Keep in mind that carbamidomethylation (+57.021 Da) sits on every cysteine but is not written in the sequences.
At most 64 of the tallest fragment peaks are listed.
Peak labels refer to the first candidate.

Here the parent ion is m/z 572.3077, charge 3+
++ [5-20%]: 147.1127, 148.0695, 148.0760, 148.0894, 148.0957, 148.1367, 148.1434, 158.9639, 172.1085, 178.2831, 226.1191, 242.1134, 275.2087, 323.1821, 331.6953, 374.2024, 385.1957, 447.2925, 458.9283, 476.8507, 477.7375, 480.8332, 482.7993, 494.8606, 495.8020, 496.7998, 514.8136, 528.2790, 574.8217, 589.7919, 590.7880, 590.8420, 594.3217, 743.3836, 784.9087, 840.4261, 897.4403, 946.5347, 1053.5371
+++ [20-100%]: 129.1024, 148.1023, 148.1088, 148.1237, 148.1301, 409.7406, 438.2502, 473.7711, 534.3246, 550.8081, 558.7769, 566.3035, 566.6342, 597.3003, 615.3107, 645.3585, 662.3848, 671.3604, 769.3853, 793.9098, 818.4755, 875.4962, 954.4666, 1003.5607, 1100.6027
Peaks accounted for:
129.1024 y1-H2O
147.1127 y1
226.1191 internal PGA
242.1134 internal GSP
275.2087 y2
323.1821 y6-NH3(2+)
331.6953 y6(2+)
374.2024 b4
385.1957 b9(2+)
409.7406 y8(2+)
438.2502 y9(2+)
447.2925 y4
473.7711 y10(2+)
477.7375 b12(2+)
528.2790 b6
534.3246 y5
550.8081 y12(2+)
566.3035 parent-H2O(3+)
566.6342 parent-NH3(3+)
594.3217 y13(2+)
597.3003 b7-H2O
615.3107 b7
645.3585 y6-NH3
662.3848 y6
671.3604 y15(2+)
743.3836 y17(2+)
769.3853 b9
784.9087 b18(2+)
793.9098 y18(2+)
818.4755 y8
840.4261 b10
875.4962 y9
897.4403 b11
946.5347 y10
954.4666 b12
1003.5607 y11
1053.5371 b13
1100.6027 y12
Call: KTGSPGSPGAGGVQSTAKK (high, 99%)
Modifications: none
Monoisotopic mass: 1713.9010 Da
Explained intensity: 73%
Cleavages seen: 15 of 18
Source protein: Cytoplasmic dynein 1 light intermediate chain 2 (DYNC1LI2, O43237)
Residues: 440-458
Protein's organism: Homo sapiens
Neutral mass: 1713.901 Da

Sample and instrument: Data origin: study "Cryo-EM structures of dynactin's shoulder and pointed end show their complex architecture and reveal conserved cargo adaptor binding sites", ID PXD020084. The sample is from Homo sapiens. Conditions of this sample: run type: fraction series; material: purified dynactin complex from brain; treatment: BS3 crosslinking; dose: 1.5 mM BS3; time: 2 hours crosslinking at 4 °C; extract: strong cation exchange crosslink enrichment; fraction: SCX fractions 22-23. The digest was prepared with trypsin. The spectra were recorded on Orbitrap Fusion Lumos.